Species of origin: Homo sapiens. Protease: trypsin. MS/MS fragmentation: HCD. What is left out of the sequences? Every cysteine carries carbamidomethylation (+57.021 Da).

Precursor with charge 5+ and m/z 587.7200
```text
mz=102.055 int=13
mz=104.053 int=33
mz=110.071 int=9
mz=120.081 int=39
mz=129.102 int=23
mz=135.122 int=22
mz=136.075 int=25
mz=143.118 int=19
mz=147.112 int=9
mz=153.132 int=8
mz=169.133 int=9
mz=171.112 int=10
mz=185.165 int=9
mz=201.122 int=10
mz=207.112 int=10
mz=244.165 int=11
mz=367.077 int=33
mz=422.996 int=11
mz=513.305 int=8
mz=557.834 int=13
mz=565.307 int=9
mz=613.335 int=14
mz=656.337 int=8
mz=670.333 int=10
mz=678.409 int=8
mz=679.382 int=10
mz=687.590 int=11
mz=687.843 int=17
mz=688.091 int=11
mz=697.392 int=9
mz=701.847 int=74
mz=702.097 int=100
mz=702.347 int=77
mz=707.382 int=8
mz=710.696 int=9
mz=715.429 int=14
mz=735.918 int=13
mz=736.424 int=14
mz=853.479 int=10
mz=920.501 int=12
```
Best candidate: IKGDVPSVGLEGPDVDLQ[Deamidated]GPEAKIKFPK, 70%; else IKGDVPSVGLEGPDVDLQGPEAKIKFPK isolated at M+1, 20%
Protein match: Neuroblast differentiation-associated protein AHNAK (AHNAK, Q09666) | Species: Homo sapiens | Neutral mass: 2933.564 Da
Peak assignments, assuming the first:
```text
mz=102.055 int=13 (immonium E)
mz=104.053 int=33 (?)
mz=110.071 int=9 (?)
mz=120.081 int=39 (immonium F)
mz=129.102 int=23 (y1-H2O)
mz=135.122 int=22 (?)
mz=136.075 int=25 (?)
mz=143.118 int=19 (?)
mz=147.112 int=9 (y1)
mz=153.132 int=8 (?)
mz=169.133 int=9 (?)
mz=171.112 int=10 (?)
mz=185.165 int=9 (?)
mz=201.122 int=10 (?)
mz=207.112 int=10 (?)
mz=244.165 int=11 (y2)
mz=367.077 int=33 (?)
mz=422.996 int=11 (?)
mz=513.305 int=8 (b5)
mz=557.834 int=13 (y10^2)
mz=565.307 int=9 (?)
mz=613.335 int=14 (?)
mz=656.337 int=8 (?)
mz=670.333 int=10 (?)
mz=678.409 int=8 (?)
mz=679.382 int=10 (b7-H2O)
mz=687.590 int=11 (?)
mz=687.843 int=17 (?)
mz=688.091 int=11 (?)
mz=697.392 int=9 (b7)
mz=701.847 int=74 (?)
mz=702.097 int=100 (?)
mz=702.347 int=77 (?)
mz=707.382 int=8 (?)
mz=710.696 int=9 (?)
mz=715.429 int=14 (?)
mz=735.918 int=13 (?)
mz=736.424 int=14 (y13^2)
mz=853.479 int=10 (b9)
mz=920.501 int=12 (y17^2)
```